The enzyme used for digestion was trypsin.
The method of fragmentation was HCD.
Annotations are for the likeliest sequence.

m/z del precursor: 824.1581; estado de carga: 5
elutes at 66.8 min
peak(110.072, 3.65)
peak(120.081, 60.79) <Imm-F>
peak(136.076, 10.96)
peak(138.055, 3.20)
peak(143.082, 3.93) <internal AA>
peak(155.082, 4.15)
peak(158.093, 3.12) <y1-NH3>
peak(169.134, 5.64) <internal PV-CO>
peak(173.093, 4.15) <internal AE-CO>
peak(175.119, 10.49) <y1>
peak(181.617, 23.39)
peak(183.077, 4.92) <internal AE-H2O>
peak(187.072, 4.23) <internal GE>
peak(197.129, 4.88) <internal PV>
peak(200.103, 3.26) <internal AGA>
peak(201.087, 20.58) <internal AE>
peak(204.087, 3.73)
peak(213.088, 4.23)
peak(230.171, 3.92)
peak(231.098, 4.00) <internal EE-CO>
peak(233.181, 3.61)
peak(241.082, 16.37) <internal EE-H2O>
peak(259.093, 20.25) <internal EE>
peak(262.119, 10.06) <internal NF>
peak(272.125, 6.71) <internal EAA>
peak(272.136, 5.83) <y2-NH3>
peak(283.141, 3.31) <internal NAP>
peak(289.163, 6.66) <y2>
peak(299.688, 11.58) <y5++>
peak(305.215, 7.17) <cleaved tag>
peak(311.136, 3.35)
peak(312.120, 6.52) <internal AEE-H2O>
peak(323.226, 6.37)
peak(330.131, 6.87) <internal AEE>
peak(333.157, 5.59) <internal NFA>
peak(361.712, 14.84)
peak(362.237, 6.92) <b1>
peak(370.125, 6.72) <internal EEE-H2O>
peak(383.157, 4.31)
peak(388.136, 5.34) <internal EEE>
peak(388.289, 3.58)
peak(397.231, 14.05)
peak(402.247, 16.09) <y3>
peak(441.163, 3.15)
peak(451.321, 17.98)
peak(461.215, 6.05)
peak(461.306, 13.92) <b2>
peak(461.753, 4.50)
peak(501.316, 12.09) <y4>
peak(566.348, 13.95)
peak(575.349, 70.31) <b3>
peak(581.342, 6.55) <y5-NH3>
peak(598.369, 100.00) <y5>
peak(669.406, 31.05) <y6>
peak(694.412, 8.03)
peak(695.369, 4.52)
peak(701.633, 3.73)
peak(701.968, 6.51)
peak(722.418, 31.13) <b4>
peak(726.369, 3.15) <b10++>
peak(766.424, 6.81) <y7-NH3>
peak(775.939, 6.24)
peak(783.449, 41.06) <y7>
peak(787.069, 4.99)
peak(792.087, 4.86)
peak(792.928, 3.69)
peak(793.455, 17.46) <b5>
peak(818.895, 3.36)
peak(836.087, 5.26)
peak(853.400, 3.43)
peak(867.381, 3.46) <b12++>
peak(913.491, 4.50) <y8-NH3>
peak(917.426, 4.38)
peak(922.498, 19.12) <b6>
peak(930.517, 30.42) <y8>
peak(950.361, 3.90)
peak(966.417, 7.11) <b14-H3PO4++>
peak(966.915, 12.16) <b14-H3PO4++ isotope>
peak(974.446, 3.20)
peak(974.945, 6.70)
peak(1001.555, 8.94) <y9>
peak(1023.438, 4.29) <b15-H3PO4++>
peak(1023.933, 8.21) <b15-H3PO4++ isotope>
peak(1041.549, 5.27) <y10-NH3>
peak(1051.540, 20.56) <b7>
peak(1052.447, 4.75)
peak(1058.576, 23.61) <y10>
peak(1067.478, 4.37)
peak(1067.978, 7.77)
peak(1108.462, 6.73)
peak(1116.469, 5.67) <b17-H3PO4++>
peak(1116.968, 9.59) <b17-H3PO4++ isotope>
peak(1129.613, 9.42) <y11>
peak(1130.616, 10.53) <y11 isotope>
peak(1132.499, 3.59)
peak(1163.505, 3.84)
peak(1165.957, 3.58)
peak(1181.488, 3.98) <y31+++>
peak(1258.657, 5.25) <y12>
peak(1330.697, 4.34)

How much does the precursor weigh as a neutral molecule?
The neutral mass is 4115.754 Da, from (m/z − 1.00728) × 5.

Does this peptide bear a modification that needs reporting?
Yes - a TMTpro tag on the N-terminus, oxidation on M9, phosphorylation on S11 and phosphorylation on S13.

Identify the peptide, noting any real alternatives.
(tmtpro)-GVNFAEEPM(ox)RS(ph)DS(ph)ENGEEEEAAEAGAFNAPVINR, 99%

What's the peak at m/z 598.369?
m/z 598.369 is assigned as y5, that is, the last 5 residues (PVINR), charge 1+.